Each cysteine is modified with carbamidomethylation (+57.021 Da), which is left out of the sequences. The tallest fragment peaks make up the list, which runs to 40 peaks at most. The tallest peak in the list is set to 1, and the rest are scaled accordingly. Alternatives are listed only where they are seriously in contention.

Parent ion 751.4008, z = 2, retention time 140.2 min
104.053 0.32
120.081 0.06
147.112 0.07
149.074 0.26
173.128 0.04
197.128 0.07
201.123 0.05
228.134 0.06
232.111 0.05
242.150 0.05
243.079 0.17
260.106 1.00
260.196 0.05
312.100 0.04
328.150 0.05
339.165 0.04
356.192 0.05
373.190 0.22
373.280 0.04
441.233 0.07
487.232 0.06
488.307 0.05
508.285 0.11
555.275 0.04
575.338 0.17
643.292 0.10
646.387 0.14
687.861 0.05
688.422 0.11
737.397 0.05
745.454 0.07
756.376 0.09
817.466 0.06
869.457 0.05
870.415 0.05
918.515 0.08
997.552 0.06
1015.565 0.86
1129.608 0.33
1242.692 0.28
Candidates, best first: {"MQLNPTEISDLIK": 0.99}
Modifications: none; Calculated monoisotopic mass: 1500.7858 Da; Explained intensity: 82%
Peak labels: y1 = 147.112 | y2 = 260.196 | y3 = 373.280 | y4 = 488.307 | y5 = 575.338 | y6 = 688.422 | y7 = 817.466 | y8 = 918.515 | y9 = 1015.565 | y9^2 = 508.285 | y10 = 1129.608 | y11 = 1242.692 | b2 = 260.106 | b3 = 373.190 | b4 = 487.232 | y9-H2O = 997.552 | b2-NH3 = 243.079 | a2 = 232.111 | internal-IS-CO = 173.128 | internal-IS = 201.123 | internal-LN = 228.134 | internal-QL = 242.150 | internal-PTE = 328.150 | internal-QLN = 356.192 | internal-PTEI = 441.233 | internal-PTEISD = 643.292 | M immonium = 104.053

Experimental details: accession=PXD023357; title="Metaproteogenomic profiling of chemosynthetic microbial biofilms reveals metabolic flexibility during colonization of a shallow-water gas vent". Proteins extracted in Laemmli buffer with DTT, sonication, 95 °C, then urea; SDS-PAGE in-gel tryptic digest; label-free nanoLC-MS/MS on C18 with Q Exactive HF, data-dependent top-20 HCD; X!Tandem search against metagenomes. Digestion of the proteins employed trypsin.